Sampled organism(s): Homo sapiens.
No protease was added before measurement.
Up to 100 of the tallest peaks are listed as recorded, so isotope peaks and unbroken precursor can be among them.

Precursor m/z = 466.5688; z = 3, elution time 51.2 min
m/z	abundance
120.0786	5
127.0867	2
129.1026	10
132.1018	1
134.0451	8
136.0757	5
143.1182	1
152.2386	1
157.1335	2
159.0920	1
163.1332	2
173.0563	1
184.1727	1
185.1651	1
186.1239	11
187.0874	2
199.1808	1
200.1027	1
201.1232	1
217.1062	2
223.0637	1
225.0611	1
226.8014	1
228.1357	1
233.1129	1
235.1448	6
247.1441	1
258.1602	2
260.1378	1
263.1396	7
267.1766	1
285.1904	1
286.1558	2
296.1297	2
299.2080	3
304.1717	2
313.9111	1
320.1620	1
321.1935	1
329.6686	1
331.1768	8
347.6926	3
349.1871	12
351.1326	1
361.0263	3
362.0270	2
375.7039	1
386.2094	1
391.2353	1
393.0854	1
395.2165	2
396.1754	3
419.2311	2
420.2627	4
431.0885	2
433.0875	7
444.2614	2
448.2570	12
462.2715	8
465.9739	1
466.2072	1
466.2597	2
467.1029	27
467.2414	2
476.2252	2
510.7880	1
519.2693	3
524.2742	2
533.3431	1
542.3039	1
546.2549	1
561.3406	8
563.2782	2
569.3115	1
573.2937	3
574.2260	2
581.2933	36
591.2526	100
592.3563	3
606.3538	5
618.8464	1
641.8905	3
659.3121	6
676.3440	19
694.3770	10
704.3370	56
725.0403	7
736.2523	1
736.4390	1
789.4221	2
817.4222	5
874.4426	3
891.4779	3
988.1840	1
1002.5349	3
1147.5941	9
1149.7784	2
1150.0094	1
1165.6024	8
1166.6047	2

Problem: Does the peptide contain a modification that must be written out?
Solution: No modification to report.

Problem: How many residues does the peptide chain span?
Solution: Peptide length = 12 residues.

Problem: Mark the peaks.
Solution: 120.0786 -> Imm-F | 134.0451 -> y1+ | 136.0757 -> Imm-Y | 173.0563 -> int(DG) | 186.1239 -> int(GK) | 233.1129 -> y2+ | 235.1448 -> int(YV-CO) | 263.1396 -> int(YV) | 296.1297 -> b5++ | 299.2080 -> int(LGK) | 347.6926 -> y6++ | 349.1871 -> int(GKY) | 391.2353 -> int(KYV) | 396.1754 -> y3+ | 448.2570 -> int(GKYV) | 462.2715 -> int(LGKY) | 476.2252 -> b4+ | 524.2742 -> y4+ | 563.2782 -> y5-H2O+ | 574.2260 -> b5-NH3+ | 581.2933 -> y5+ | 591.2526 -> b5+ | 676.3440 -> a6+ | 694.3770 -> y6+ | 704.3370 -> b6+ | 789.4221 -> a7+ | 817.4222 -> b7+ | 874.4426 -> b8+ | 1002.5349 -> b9+ | 1147.5941 -> b10-H2O+ | 1165.6024 -> b10+ | 1166.6047 -> b10+ isotope

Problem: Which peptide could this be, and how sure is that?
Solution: FRDGDILGKYVD
Confidence in the match: 99%

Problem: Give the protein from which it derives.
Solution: 10 kDa heat shock protein, mitochondrial (HSPE1, P61604), residues 91 to 102.

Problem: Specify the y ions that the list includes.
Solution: y1, y2, y3, y4, y5 and y6.

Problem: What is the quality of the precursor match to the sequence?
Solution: Theoretical m/z = 466.5735, thus error = -10.1 ppm.